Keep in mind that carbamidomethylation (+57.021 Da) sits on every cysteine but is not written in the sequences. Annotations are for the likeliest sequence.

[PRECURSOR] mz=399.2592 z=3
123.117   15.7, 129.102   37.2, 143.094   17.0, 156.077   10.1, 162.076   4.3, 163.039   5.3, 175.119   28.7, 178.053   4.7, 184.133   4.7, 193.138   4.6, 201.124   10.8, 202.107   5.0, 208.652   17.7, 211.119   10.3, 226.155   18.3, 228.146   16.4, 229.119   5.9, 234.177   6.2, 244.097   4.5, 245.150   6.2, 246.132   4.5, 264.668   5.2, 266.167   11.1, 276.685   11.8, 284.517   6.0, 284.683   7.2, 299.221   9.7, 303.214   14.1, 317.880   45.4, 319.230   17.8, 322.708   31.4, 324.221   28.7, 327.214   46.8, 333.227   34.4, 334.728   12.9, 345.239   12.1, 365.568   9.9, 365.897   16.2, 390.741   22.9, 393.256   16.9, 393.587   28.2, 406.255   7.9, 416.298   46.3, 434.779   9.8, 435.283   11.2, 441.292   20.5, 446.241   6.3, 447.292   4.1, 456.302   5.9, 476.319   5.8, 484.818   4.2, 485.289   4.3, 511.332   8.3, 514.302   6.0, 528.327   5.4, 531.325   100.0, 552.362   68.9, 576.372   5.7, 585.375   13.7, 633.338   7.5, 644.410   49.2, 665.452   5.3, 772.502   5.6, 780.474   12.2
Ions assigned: 175.119 y1+ +R | 303.214 y2+ +K | 416.298 y3+ +L | 208.652 y3++ | 531.325 y4+ +D | 266.167 y4++ | 644.410 y5+ +L | 322.708 y5++ | 772.502 y6+ +K | 435.283 y7++ +P | 484.818 y8++ +V | 228.146 b2+ +AR | 327.214 b3+ +V | 552.362 b5+ +PK | 276.685 b5++ | 665.452 b6+ +L | 333.227 b6++ | 780.474 b7+ +D | 390.741 b7++ | 511.332 b9++ +LK | 514.302 y4-NH3+ | 211.119 b2-NH3+ | 406.255 b4-H2O+ | 324.221 b6-H2O++ | 299.221 a3+ | 393.256 precursor-H2O+++ | 393.587 precursor-NH3+++ | 201.124 internal LD-CO | 226.155 internal PK | 229.119 internal LD
Proposed peptide: ARVPKLDLKR, probability 99%
Formula: C53H98N18O13
Share of listed intensity explained: 66%
Bonds covered: 8 of 9
Protein match: Secretogranin-1 (CHGB, P05060)
Location: 590-599
Precursor neutral mass: 1194.756 Da
Residues the ladder does not order: A1-R2

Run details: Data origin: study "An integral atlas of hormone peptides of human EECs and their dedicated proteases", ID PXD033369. Sample source (organism): Homo sapiens. Lysates: urea lysis, methanol/chloroform peptide extraction; supernatants acidified. Reduction/alkylation, Oasis HLB SPE. Nano-LC C18 (Poroshell 50 cm), 95 min gradient, Orbitrap Exploris 480 DDA, stepped HCD. No protease digestion was performed before the peptides were measured. Run on Orbitrap Exploris 480.